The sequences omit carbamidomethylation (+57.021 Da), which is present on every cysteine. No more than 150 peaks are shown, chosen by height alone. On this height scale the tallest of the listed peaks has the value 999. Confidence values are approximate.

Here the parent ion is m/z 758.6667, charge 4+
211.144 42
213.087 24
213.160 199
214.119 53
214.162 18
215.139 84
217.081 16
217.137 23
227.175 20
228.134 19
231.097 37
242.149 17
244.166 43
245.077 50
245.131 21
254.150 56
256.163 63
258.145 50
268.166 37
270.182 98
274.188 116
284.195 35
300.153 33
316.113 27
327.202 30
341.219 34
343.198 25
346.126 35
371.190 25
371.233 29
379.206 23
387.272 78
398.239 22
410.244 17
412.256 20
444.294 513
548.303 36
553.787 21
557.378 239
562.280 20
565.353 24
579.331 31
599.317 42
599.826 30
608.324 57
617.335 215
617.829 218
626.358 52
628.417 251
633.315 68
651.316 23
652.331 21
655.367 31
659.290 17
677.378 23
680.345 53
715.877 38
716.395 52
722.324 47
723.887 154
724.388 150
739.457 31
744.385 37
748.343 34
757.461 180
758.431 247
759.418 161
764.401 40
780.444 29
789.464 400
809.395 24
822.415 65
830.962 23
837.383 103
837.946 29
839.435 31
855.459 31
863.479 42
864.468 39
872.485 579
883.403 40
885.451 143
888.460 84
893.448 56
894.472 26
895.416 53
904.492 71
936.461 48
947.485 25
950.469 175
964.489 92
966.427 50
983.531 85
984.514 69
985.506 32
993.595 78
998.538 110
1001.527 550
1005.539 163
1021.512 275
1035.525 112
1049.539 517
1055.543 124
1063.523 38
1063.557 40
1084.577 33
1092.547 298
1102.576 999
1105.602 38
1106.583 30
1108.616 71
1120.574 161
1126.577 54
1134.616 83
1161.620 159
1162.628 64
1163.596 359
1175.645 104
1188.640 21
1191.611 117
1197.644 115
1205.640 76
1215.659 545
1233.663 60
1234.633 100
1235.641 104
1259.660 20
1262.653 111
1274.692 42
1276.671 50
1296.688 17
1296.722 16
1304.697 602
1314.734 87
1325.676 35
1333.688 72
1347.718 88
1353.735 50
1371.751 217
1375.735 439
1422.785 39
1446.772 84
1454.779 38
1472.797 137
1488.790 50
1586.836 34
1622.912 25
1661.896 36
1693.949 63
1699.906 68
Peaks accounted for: 274.188 y2 | 387.272 y3 | 444.294 y4 | 557.378 y5 | 628.417 y6 | 872.485 y8 | 1001.527 y9 | 1102.576 y10 | 1215.659 y11 | 1314.734 y12 | 1371.751 y13 | 1472.797 y14 | 213.160 b2 | 270.182 b3 | 341.219 b4 | 412.256 b5 | 677.378 b8 | 764.401 b9 | 863.479 b10 | 1049.539 b12 | 1233.663 b14 | 617.335 b14++ | 1304.697 b15 | 1375.735 b16 | 1446.772 b17 | 723.887 b17++ | 830.962 b19++ | 855.459 y8-NH3 | 1197.644 y11-H2O | 599.826 y11-NH3++ | 1296.722 y12-H2O | 1353.735 y13-H2O | 1454.779 y14-H2O | 1699.906 b20-H2O | 213.087 int. TE-H2O | 214.119 int. AAA | 215.139 int. LT | 217.081 int. ED-CO | 228.134 int. VGA | 231.097 int. TE | 242.149 int. ALG | 245.077 int. ED | 258.145 int. TGV | 284.195 int. LGL | 300.153 int. GEL | 316.113 int. DEA | 327.202 int. LAAA | 343.198 int. ALTG | 346.126 int. TED | 371.190 int. GELA | 214.162 b2 isotope | 724.388 b17++ isotope
Interpretation: LVGAAAGHSVGELAAAALTGVLTEDEALGLVR
Probability correct: 99%
Elemental formula: C132H223N37O44
Theoretical neutral mass: 3030.6350 Da
Error: +0.9 ppm
Explained intensity: 52%
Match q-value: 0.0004
From protein: [acyl-carrier-protein] S-malonyltransferase (fabD, A0ABY3Z7P4)
Protein positions: 84-115
Species: Streptomyces rimosus
Precursor neutral mass: 3030.638 Da
Residues the ladder does not order: L1-V2, A6-H8, G11-E12, L13-A14, D25-E26, V31-R32

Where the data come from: In terms of species, the sample is from Streptomyces rimosus subsp. rimosus. Sample conditions: material: cells. The digest was prepared with trypsin. These spectra were measured on Q Exactive HF. Peaks come from MaxQuant's processed lists, in which most multiply charged fragments are given as 1+.